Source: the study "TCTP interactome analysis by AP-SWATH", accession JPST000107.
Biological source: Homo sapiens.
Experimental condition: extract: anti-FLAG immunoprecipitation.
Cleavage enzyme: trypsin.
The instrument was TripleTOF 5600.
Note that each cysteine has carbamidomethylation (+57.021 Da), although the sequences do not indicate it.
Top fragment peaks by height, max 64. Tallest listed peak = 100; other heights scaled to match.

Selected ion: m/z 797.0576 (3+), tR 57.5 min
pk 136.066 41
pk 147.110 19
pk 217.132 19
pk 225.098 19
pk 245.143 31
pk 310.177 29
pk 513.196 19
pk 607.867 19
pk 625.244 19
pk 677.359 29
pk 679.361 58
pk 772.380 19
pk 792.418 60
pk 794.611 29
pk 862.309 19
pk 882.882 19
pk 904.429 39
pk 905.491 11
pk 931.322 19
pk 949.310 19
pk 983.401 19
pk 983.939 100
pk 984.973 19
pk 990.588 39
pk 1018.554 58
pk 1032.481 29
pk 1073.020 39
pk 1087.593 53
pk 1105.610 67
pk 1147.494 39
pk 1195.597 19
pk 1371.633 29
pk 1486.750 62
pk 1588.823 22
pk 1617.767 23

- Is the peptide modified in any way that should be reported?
  No modification to report.

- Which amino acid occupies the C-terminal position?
  Lysine (K).

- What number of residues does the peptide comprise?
  19 residues.

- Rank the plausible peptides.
  * MIIYRDLISHDEMFSDIYK (99%)

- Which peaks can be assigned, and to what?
  225.10 internal SH; 310.18 y2; 679.36 b11++; 772.38 y6; 792.42 b6; 905.49 b7; 983.94 b16++; 1032.48 y8; 1073.02 y17++; 1087.59 b9-H2O; 1105.61 b9; 1147.49 y9; 1486.75 b12; 1617.77 b13

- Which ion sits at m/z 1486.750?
  Assignment for m/z 1486.750: b12, i.e. the first 12 residues (MIIYRDLISHDE), charge 1+.

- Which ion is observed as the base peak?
  The identity of the m/z 983.939 peak is b16++: the first 16 residues (MIIYRDLISHDEMFSD), charge 2+.